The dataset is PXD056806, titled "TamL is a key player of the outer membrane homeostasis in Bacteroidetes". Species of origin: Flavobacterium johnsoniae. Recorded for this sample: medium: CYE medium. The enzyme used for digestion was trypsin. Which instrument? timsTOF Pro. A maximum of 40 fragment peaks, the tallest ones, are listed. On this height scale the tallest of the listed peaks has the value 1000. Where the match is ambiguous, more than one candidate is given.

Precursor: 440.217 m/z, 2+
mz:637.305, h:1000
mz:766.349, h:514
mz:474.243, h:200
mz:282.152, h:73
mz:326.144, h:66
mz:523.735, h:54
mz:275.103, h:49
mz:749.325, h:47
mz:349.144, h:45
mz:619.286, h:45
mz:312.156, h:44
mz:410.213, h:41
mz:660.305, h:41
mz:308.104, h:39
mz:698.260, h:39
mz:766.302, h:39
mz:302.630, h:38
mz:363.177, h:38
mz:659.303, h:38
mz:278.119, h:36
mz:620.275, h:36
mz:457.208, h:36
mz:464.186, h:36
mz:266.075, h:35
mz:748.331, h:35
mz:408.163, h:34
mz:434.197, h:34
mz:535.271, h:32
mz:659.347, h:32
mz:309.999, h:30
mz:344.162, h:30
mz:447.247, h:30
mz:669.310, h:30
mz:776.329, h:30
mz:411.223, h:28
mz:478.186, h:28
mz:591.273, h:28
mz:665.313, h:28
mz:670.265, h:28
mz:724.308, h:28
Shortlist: {"LEYNANR": "confident"}
Modifications: none
Matched intensity: 61%
Bond coverage: 4 of 6
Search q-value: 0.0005
Order not fixed by the main ion series: N4-A5, N6-R7
Annotation: 457.208 y4-NH3, 474.243 y4, 591.273 b5, 620.275 y5-NH3, 637.305 y5, 748.331 y6-H2O, 749.325 y6-NH3, 766.349 y6